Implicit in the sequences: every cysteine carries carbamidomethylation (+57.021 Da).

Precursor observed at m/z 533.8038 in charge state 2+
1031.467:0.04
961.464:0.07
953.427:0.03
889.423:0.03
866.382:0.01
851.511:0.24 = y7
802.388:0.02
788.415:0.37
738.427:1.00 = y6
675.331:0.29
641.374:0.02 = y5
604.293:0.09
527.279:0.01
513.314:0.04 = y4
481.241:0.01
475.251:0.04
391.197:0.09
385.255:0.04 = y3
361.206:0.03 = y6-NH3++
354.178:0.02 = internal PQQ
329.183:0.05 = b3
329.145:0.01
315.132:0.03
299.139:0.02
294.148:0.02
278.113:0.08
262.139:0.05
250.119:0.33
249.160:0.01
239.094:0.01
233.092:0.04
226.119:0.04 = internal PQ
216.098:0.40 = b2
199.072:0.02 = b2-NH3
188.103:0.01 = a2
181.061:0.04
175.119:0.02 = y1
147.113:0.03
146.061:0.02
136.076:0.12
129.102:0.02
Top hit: SQLPQQPIR (prob. 0.99)
Mods: none | Calculated monoisotopic mass: 1065.5931 Da | Precursor mass error: -0.0 ppm | Explained intensity: 50% | Backbone bonds with an ion: 6 of 8 | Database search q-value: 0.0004 | From protein: Protein mini spindles isoform X1 (LOC113499822, A0A7E5W6N2)

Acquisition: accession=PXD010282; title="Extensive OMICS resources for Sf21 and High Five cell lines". The study's record names Spodoptera frugiperda and Trichoplusia ni. Experimental condition: strain: High Five; material: cells; extract: tryptic peptides, high pH reversed-phase prefractionated; method: MaxQuant Andromeda peak list, HCD FTMS. The digesting enzyme was trypsin. These are deconvoluted peaks, so an ion of higher charge, the precursor included, can appear at its 1+ m/z.